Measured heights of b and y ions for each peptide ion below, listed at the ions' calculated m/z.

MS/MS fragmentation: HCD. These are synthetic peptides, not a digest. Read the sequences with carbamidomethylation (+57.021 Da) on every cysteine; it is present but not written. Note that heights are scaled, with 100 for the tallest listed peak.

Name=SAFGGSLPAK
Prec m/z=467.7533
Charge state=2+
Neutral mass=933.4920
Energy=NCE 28
                 #           m/z (Th) relative abundance         assignment
---------------------------------------------------------------------------
                 1           147.1128                 14                y1+
                 2           159.0764                 24                b2+
                 3           218.1499                  3                y2+
                 4           306.1448                  4                b3+
                 5           315.2027                 38                y3+
                 6           363.1663                  1                b4+
                 7           388.7187                 32               y8++
                 8           428.2867                  4                y4+
                 9           515.3188                  4                y5+
                10           572.3402                 26                y6+
                11           629.3617                100                y7+
                12           776.4301                 52                y8+
                13           847.4672                  2                y9+

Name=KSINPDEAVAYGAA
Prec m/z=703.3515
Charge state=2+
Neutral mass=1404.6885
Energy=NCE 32
                 #           m/z (Th) relative abundance         assignment
---------------------------------------------------------------------------
                 1           161.0921                 27                y2+
                 2           218.1135                 17                y3+
                 3           329.2183                  3                b3+
                 4           381.1768                 13                y4+
                 5           392.6954                  4               b7++
                 6           428.2140                 21               b8++
                 7           443.2613                  9                b4+
                 8           452.2140                  3                y5+
                 9           477.7482                 25               b9++
                10           513.2667                 18              b10++
                11           594.7984                  4              b11++
                12           623.3091                  5              b12++
                13           655.3409                  4                b6+
                14           784.3835                 14                b7+
                15           855.4207                 59                b8+
                16           954.4891                 55                b9+
                17          1025.5262                100               b10+
                18          1188.5895                 10               b11+
                19          1245.6110                  8               b12+

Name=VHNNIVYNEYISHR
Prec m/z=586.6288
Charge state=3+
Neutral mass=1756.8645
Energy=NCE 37
                 #           m/z (Th) relative abundance         assignment
---------------------------------------------------------------------------
                 1           175.1190                100                y1+
                 2           237.1346                 31                b2+
                 3           351.1775                 15                b3+
                 4           399.2099                 71                y3+
                 5           465.2205                 31                b4+
                 6           512.2939                 58                y4+
                 7           578.3045                 77                b5+
                 8           675.3573                 47                y5+
                 9           677.3729                 42                b6+
                10           804.3999                 21                y6+
                11           840.4363                 14                b7+
                12           918.4428                 37                y7+
                13          1081.5061                 31                y8+
                14          1180.5746                 13                y9+

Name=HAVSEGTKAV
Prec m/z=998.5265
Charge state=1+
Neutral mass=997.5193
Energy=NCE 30
                 #           m/z (Th) relative abundance         assignment
---------------------------------------------------------------------------
                 1           209.1033                 47                b2+
                 2           308.1717                 24                b3+
                 3           524.2463                 32                b5+
                 4           581.2678                 24                b6+
                 5           682.3155                 54                b7+
                 6           691.3621                 46                y7+
                 7           790.4305                 26                y8+
                 8           810.4105                100                b8+
                 9           881.4476                 56                b9+

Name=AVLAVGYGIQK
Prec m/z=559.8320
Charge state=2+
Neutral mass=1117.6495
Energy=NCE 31
                 #           m/z (Th) relative abundance         assignment
---------------------------------------------------------------------------
                 1           147.1128                 12                y1+
                 2           171.1128                 74                b2+
                 3           275.1714                 15                y2+
                 4           284.1969                 69                b3+
                 5           304.6738                  1               y5++
                 6           355.2340                 45                b4+
                 7           382.7187                  8               y7++
                 8           388.2554                  5                y3+
                 9           445.2769                 16                y4+
                10           454.3024                  5                b5+
                11           474.7793                  5               y9++
                12           511.3239                  2                b6+
                13           608.3402                 19                y5+
                14           665.3617                100                y6+
                15           674.3872                  2                b7+
                16           731.4086                  1                b8+
                17           764.4301                 88                y7+
                18           835.4672                 75                y8+
                19           948.5513                 50                y9+

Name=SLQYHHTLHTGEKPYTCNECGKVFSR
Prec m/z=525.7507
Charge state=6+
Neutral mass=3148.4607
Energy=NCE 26
                 #           m/z (Th) relative abundance         assignment
---------------------------------------------------------------------------
                 1           175.1190                  7                y1+
                 2           201.1234                100                b2+
                 3           254.6475                  8               y4++
                 4           262.1510                  8                y2+
                 5           315.1557                  3               b5++
                 6           318.6950                  4               y5++
                 7           329.1819                  7                b3+
                 8           347.2057                  6               y6++
                 9           373.1894                  9              b9+++
                10           383.6852                  3               b6++
                11           409.2194                 38                y3+
                12           419.5219                  4             y10+++
                13           427.2211                 39               y7++
                14           434.2090                  4               b7++
                15           453.2044                  4             y11+++
                16           491.7424                 13               y8++
                17           492.2453                  9                b4+
                18           508.2878                 44                y4+
                19           539.9098                 22             y13+++
                20           548.7639                 30               y9++
                21           559.2805                 17               b9++
                22           625.6223                  7             y15+++
                23           628.7792                 26              y10++
                24           638.3151                 10              b11++
                25           644.6295                 30             y16+++
                26           678.3120                 40             y17+++
                27           679.3030                 34              y11++
                28           723.3375                  8             b18+++
                29           723.9984                 14             y18+++
                30           760.8347                  6              y12++
                31           795.3755                  5             y20+++
                32           809.3610                 18              y13++

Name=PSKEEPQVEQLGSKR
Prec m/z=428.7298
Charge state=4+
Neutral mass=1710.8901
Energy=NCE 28
                 #           m/z (Th) relative abundance         assignment
---------------------------------------------------------------------------
                 1           175.1190                 42                y1+
                 2           185.0921                 27                b2+
                 3           286.1397                 14               b5++
                 4           344.7086                 10               y6++
                 5           381.2156                 46             y10+++
                 6           398.6954                 23               b7++
                 7           409.2299                 20               y7++
                 8           424.2299                 52             y11+++
                 9           447.2674                100                y4+
                10           458.7642                 60               y8++
                11           512.7509                 34               b9++
                12           538.9531                 69             y14+++
                13           560.3515                 38                y5+
                14           571.3198                 50              y10++
                15           576.7802                 24              b10++
                16           688.4100                 22                y6+

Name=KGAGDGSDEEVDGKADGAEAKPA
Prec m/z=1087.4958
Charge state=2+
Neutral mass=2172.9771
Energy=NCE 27
                 #           m/z (Th) relative abundance         assignment
---------------------------------------------------------------------------
                 1           187.1077                  5                y2+
                 2           315.2027                  4                y3+
                 3           386.2398                  3                y4+
                 4           429.2092                 10                b5+
                 5           515.2824                  1                y5+
                 6           643.3409                  7                y7+
                 7           688.2897                  6                b8+
                 8           766.3290                  2              b16++
                 9           817.3323                  2                b9+
                10           829.4050                  2                y9+
                11           830.3583                  1              b18++
                12           894.8796                  4              b19++
                13           930.3981                 13              b20++
                14           930.9083                  7              y19++
                15           946.3748                  2               b10+
                16           994.4456                100              b21++
                17           994.9376                 58              y21++
                18          1014.5214                 10               y11+
                19          1023.4484                  9              y22++
                20          1042.9720                  5              b22++
                21          1045.4432                  5               b11+
                22          1160.4702                 11               b12+
                23          1345.5867                  3               b14+
                24          1486.7020                  2               y15+
                25          1531.6506                  4               b16+